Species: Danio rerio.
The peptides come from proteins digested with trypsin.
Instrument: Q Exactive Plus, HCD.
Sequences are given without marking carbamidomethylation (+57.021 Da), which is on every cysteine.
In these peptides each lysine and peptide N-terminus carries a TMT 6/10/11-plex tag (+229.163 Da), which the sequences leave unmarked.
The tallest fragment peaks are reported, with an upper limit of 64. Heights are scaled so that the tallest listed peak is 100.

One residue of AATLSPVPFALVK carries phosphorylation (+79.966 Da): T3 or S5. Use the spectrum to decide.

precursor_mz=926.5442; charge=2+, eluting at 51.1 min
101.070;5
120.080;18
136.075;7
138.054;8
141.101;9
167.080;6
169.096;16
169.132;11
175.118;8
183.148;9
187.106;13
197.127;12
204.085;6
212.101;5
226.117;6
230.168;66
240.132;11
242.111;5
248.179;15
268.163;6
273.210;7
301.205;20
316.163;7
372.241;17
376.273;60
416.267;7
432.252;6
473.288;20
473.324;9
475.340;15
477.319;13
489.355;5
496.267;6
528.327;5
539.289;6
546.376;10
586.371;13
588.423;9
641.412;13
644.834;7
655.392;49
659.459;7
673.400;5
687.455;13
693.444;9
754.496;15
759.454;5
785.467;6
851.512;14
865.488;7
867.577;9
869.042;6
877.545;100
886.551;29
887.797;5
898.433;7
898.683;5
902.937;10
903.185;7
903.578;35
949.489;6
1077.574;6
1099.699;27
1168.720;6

The assignment to S5 agrees with b3 at 473.288 and b4 at 586.371, while the assignment to T3 does not. AATLS[Phospho]PVPFALVK, modified at S5.

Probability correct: 99%
Matched peaks: 376.273 (y1) | 475.340 (y2) | 588.423 (y3) | 659.459 (y4) | 903.578 (y6) | 1099.699 (y8) | 301.205 (b1) | 372.241 (b2) | 473.288 (b3) | 586.371 (b4) | 949.489 (b7) | 886.551 (y6-NH3) | 1168.720 (y9-H3PO4) | 655.392 (b5-H3PO4) | 851.512 (b7-H3PO4) | 273.210 (a1) | 877.545 (precursor-H3PO4^2) | 169.132 (internal PV-CO) | 197.127 (internal PV) | 316.163 (internal PFA) | 120.080 (immonium F) | 230.168 (tag ion)